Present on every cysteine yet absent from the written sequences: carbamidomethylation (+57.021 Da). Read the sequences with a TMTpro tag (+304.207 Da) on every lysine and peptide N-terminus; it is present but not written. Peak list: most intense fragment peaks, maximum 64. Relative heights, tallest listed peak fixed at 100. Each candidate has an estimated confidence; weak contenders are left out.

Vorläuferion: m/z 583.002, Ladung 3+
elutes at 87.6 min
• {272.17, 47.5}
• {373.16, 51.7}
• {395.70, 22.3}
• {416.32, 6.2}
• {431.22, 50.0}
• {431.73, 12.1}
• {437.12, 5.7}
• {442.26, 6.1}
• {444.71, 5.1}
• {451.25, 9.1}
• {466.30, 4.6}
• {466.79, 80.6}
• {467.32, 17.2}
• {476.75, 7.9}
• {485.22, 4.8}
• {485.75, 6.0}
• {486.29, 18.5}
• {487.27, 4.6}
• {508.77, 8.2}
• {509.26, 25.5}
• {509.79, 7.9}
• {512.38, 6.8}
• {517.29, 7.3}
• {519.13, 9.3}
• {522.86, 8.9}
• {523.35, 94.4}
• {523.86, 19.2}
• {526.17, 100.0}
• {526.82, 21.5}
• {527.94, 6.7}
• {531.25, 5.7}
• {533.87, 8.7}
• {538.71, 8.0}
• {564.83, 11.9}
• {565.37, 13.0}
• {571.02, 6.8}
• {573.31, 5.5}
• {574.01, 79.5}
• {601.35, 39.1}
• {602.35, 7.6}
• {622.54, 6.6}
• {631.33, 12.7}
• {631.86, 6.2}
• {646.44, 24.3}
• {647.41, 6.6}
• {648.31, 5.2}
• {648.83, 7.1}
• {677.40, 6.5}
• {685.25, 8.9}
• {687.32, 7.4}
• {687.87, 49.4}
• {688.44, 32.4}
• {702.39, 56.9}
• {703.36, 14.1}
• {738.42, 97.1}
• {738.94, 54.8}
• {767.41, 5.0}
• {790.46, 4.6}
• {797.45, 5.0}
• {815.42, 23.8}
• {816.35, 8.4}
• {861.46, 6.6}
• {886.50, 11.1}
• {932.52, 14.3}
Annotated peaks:
738.42,b12(2+)
523.35,b8(2+)
466.79,b7(2+)
574.01,b9(2+)
702.39,y6
373.16,y3
687.87,b11(2+)
272.17,y2
601.35,y5
815.42,y7
395.70,b5(2+)
526.82,y10-H2O(2+)
486.29,y4
932.52,b7
703.36,y6 isotope
631.33,b10(2+)
564.83,b9-H2O(2+)
886.50,y8
685.25,y6-NH3
816.35,y7 isotope
602.35,y5 isotope
861.46,b6
677.40,b4
797.45,y7-H2O
487.27,y4 isotope
790.46,b5
Leading candidate: SVADLAAITDITPR
How sure: near certain, 99%
PTMs: only the fixed ones
Calculated mass: 1745.9848 Da
Matched intensity: 60%
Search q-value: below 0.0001
Neutral mass: 1745.984 Da
Order taken from the database: S1-D4, P13-R14

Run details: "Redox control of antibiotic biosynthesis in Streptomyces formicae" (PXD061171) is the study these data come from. The sample material stems from Streptomyces formicae. Recorded for this sample: material: whole-cell biomass; medium: SFM agar; time: 5 days growth. Protein digestion was performed with trypsin. Which instrument and fragmentation? Orbitrap Eclipse and CID. Fragment tolerance: 0.5 m/z.